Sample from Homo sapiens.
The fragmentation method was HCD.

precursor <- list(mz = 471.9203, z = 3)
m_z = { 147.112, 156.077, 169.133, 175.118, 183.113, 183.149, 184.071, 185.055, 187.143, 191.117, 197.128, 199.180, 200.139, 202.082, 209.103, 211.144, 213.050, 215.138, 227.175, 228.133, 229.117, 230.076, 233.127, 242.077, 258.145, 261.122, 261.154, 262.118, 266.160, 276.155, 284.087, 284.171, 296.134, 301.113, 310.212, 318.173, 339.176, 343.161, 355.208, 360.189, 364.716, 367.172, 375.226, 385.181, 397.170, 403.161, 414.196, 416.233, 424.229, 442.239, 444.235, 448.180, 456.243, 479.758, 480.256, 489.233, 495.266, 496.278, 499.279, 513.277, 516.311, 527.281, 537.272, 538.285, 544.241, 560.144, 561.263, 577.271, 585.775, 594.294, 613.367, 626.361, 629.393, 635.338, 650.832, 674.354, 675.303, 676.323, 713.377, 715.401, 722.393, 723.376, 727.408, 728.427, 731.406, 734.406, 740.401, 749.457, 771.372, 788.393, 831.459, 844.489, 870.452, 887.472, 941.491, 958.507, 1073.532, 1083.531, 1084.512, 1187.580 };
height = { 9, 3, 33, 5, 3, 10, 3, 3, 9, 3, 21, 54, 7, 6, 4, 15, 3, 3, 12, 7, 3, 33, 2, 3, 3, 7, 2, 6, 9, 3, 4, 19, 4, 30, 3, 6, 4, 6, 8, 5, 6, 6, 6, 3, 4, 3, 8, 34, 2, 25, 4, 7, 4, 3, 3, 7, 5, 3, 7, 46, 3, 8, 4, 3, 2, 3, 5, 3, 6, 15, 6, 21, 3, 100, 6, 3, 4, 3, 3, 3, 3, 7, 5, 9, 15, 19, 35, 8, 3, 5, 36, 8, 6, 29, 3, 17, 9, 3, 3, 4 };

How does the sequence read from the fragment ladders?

The precursor has m/z 471.9203 and charge 3+, which gives a neutral mass of 1412.739 Da.

From a start of water plus a proton (19.018), the y ions read from the C-terminal end:
y1 147.112: +128.094 = K
y2 284.171: +137.059 = H
y3 355.208: +71.037 = A
y4 442.239: +87.031 = S
y5 513.277: +71.038 = A
y6 626.361: +113.084 = L/I
y7 740.401: +114.040 = N
y8 887.472: +147.071 = F
y9 958.507: +71.035 = A
y10 1073.532: +115.025 = D
y11 1187.580: +114.048 = N
MH+ - last y ion: 226.17 = tentatively L/I + L/I

b ions in order from the N-terminus, measured from a proton (1.007):
b2 227.175: +226.168 = tentatively L/I + L/I
b4 456.243: +229.068 = tentatively D + N, order unknown
b5 527.281: +71.038 = A
b6 674.354: +147.073 = F
b7 788.393: +114.039 = N

What the steps support is [gap 226.168]NDAFNLASAHK; they leave the rest open. L = Leu or Ile.

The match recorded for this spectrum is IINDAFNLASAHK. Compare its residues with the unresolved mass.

226.168 Da is II, whose residues add up to 226.168.
Whole peptide: calculated 1412.741 Da, measured 1412.739.

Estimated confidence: 0.99
Ions assigned: 147.112 -> y1 +K, 284.171 -> y2 +H, 355.208 -> y3 +A, 442.239 -> y4 +S, 513.277 -> y5 +A, 626.361 -> y6 +L, 740.401 -> y7 +N, 887.472 -> y8 +F, 444.235 -> y8^2, 958.507 -> y9 +A, 479.758 -> y9^2, 1073.532 -> y10 +D, 537.272 -> y10^2, 1187.580 -> y11 +N, 594.294 -> y11^2, 650.832 -> y12^2 +I, 227.175 -> b2 +II, 456.243 -> b4 +ND, 527.281 -> b5 +A, 674.354 -> b6 +F, 788.393 -> b7 +N, 266.160 -> y2-H2O, 424.229 -> y4-H2O, 495.266 -> y5-H2O, 722.393 -> y7-H2O, 723.376 -> y7-NH3, 870.452 -> y8-NH3, 585.775 -> y11-NH3^2, 771.372 -> b7-NH3, 199.180 -> a2, 296.134 -> int(SAH), 301.113 -> int(NDA), 343.161 -> int(IND), 367.172 -> int(ASAH), 414.196 -> int(INDA), 448.180 -> int(NDAF), 480.256 -> y9^2 iso1